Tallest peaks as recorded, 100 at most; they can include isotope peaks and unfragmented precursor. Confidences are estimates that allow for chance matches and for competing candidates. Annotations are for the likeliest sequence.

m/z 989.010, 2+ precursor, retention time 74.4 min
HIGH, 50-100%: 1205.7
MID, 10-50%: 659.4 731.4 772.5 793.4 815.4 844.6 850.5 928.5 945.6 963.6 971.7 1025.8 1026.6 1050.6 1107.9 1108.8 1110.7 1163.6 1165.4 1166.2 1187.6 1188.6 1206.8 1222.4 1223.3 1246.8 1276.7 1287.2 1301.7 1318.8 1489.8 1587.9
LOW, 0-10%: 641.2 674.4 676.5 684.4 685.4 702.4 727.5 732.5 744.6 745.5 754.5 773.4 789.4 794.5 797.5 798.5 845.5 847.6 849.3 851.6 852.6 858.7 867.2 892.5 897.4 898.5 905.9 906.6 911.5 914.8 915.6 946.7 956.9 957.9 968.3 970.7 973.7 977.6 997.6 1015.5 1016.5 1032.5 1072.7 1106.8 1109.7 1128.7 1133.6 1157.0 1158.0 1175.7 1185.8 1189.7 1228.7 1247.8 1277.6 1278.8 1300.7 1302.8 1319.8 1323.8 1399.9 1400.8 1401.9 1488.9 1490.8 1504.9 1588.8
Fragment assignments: 1205.7 y12 | 1206.8 y12 isotope | 731.4 y8 | 1188.6 y12-NH3 | 772.5 b7 | 1318.8 y13 | 928.5 y10-NH3 | 945.6 y10 | 659.4 b6 | 1587.9 b16 | 1246.8 b11 | 844.6 y9 | 1319.8 y13 isotope | 773.4 b7 isotope | 732.5 y8 isotope | 1228.7 b11-H2O | 1015.5 b9-NH3 | 754.5 b7-H2O | 852.6 b8-NH3 | 1032.5 b9 | 946.7 y10 isotope | 1400.8 b14-NH3 | 845.5 y9 isotope | 1247.8 b11 isotope | 1189.7 y12-NH3 isotope | 674.4 y7 | 1401.9 b14-NH3 isotope | 1588.8 b16 isotope | 1133.6 b10 | 1504.9 y15
Ranking: {"MLLN(deam)GELPYTIGGGIGQSR": "95%"}
Bonds covered: 8 of 18
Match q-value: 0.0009
Residues the ladder does not order: M1-N4, G5-E6, P8-Y9, G13-G16, Q17-R19

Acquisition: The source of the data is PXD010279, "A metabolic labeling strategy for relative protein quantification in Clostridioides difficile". The sample originates from Clostridioides difficile 630. Conditions of this sample: strain: 630Δerm; material: cells; extract: cytosolic protein fraction; medium: brain heart infusion (BHI) complex medium; time: late exponential phase; internal standard: 15N-labelled cells grown on 15N-CDCM. Digestion of the proteins employed trypsin. Recorded with CID fragmentation (instrument: LTQ Orbitrap Velos). MS2 resolution: low (0.5 m/z tolerance).